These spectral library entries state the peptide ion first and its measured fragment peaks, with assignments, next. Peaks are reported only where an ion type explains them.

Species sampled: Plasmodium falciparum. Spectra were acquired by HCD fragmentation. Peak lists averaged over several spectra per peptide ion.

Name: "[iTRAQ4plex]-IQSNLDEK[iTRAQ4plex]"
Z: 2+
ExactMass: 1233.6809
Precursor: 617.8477
peakList:
- [291.215, 1000, "y1+"]
- [402.246, 668, "y2-H2O+"]
- [420.257, 660, "y2+"]
- [609.339, 384, "p-NH3++"]
- [608.848, 372, "p-H2O++"]
- [849.442, 324, "y6+"]
- [815.439, 287, "b6+"]
- [145.109, 263, "cleaved tag"]
- [535.284, 223, "y3+"]
- [587.326, 174, "b4+"]
- [960.474, 155, "y7-NH3+"]
- [977.500, 139, "y7+"]
- [648.369, 126, "y4+"]
- [762.412, 110, "y5+"]
- [473.285, 105, "b3+"]
- [570.300, 92, "b4-NH3+"]
- [700.407, 90, "b5+"]
- [959.489, 73, "y7-H2O+"]
- [569.317, 63, "b4-H2O+"]
- [683.384, 60, "b5-NH3+"]
- [944.480, 54, "b7+"]
- [386.252, 53, "b2+"]
Reliability: confident

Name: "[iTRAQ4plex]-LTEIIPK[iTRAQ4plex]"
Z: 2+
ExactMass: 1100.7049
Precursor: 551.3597
peakList:
- [388.268, 1000, "y2+"]
- [291.215, 280, "y1+"]
- [488.284, 245, "b3+"]
- [601.368, 240, "b4+"]
- [501.352, 109, "y3+"]
- [542.355, 88, "p-H2O++"]
- [370.257, 76, "y2-H2O+"]
- [714.453, 72, "b5+"]
- [844.528, 72, "y6+"]
- [145.108, 72, "cleaved tag"]
- [573.374, 44, "a4+"]
- [470.273, 41, "b3-H2O+"]
- [453.268, 36, "internal EIIP"]
- [614.438, 35, "y4+"]
- [231.098, 29, "internal TE"]
- [258.193, 29, "b1+"]
- [460.290, 27, "a3+"]
- [743.480, 23, "y5+"]
- [483.341, 22, "y3-H2O+"]
- [230.198, 16, "a1+"]
- [359.241, 15, "b2+"]
- [583.361, 14, "b4-H2O+"]
- [203.103, 13, "internal TE-CO"]
Reliability: confident

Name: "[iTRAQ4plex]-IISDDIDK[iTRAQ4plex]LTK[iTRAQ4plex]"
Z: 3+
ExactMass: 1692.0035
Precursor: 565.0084
peakList:
- [389.275, 1000, "y4++"]
- [503.331, 638, "y6++"]
- [291.215, 553, "y1+"]
- [661.874, 399, "y9++"]
- [718.416, 379, "y10++"]
- [560.845, 359, "y7++"]
- [688.363, 278, "b5+"]
- [392.263, 210, "y2+"]
- [505.347, 194, "y3+"]
- [145.109, 177, "cleaved tag"]
- [573.337, 176, "b4+"]
- [670.353, 143, "b5-H2O+"]
- [559.007, 120, "p-H2O+++"]
- [916.474, 107, "b7+"]
- [618.357, 92, "y8++"]
- [594.839, 90, "b8++"]
- [777.546, 70, "y4+"]
- [446.789, 40, "y5++"]
- [258.194, 40, "b1+"]
- [709.410, 38, "y10-H2O++"]
- [501.314, 36, "internal IDK[iTRAQ4plex]"]
Reliability: confident